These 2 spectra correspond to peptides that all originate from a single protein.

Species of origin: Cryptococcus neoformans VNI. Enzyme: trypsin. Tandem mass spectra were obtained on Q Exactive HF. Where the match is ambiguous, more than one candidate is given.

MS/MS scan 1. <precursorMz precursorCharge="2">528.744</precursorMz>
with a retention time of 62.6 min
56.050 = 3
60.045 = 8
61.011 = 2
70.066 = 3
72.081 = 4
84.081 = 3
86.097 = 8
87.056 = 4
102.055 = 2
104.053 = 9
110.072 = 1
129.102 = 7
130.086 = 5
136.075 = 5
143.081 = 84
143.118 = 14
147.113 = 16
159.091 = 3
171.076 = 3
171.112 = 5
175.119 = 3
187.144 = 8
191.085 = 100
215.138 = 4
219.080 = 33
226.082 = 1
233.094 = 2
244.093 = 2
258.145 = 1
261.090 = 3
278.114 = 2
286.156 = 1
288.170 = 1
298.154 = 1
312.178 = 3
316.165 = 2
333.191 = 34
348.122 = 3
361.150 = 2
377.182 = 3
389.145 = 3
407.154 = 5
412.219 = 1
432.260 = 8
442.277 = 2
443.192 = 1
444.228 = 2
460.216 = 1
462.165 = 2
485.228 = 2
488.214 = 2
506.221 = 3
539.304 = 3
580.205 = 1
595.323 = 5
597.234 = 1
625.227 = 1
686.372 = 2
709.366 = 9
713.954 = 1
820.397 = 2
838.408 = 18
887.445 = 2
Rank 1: SMENYVWK
Match probability: 0.99
Marked peaks: a1 = 60.045, immonium V = 72.081, immonium K-NH3 = 84.081, immonium N = 87.056, immonium E = 102.055, immonium M = 104.053, y1-H2O = 129.102, y1-NH3 = 130.086, immonium Y = 136.075, y1 = 147.113, immonium W = 159.091, a2 = 191.085, b2 = 219.080, int. EN-H2O = 226.082, int. ME-CO = 233.094, int. EN = 244.093, int. ME = 261.090, int. NY = 278.114, int. VW = 286.156, y2-NH3 = 316.165, y2 = 333.191, b3 = 348.122, int. NYV = 377.182, int. ENY-H2O = 389.145, int. ENY = 407.154, y3 = 432.260, b4 = 462.165, y7^2 = 485.228, int. ENYV = 506.221, y4 = 595.323, a5 = 597.234, b5 = 625.227, y5 = 709.366, y6-H2O = 820.397, y6 = 838.408

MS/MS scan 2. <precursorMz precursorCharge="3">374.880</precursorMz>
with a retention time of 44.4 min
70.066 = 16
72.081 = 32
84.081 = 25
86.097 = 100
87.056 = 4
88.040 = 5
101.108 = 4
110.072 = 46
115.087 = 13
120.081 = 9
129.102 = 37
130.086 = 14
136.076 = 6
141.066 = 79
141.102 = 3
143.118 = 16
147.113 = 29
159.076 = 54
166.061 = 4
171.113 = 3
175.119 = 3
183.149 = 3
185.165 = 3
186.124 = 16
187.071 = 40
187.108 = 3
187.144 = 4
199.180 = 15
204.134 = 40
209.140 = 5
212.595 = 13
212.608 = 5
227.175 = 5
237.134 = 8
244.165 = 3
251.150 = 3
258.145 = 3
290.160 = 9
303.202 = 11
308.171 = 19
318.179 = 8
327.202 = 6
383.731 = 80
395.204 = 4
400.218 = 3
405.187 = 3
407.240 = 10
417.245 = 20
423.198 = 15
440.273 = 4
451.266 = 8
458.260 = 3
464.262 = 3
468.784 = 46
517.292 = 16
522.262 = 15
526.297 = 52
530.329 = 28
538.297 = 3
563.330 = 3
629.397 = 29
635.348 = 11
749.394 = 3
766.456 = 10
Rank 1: ADGIHVINVGK
Match probability: 0.99
Marked peaks: immonium V = 72.081, immonium K-NH3 = 84.081, immonium L/I = 86.097, immonium N = 87.056, immonium D = 88.040, immonium K = 101.108, immonium H = 110.072, y1-H2O = 129.102, y1-NH3 = 130.086, int. GI-CO = 143.118, y1 = 147.113, a2 = 159.076, int. GI = 171.113, y2-H2O = 186.124, b2 = 187.071, y2-NH3 = 187.108, y2 = 204.134, int. HV-CO = 209.140, int. HV = 237.134, int. IH = 251.150, y3 = 303.202, int. GIH = 308.171, int. VIN = 327.202, y7^2 = 383.731, y4-NH3 = 400.218, int. GIHV = 407.240, y4 = 417.245, int. DGIH = 423.198, y8^2 = 440.273, int. HVIN = 464.262, y9^2 = 468.784, y10-H2O^2 = 517.292, y10^2 = 526.297, y5 = 530.329, y6 = 629.397, y7 = 766.456

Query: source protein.
Small ribosomal subunit protein uS2 (RPS0, J9VYP1).

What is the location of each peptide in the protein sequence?
SMENYVWK (35-42), ADGIHVINVGK (45-55).

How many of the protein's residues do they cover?
They cover 19 of 292 residues (7%).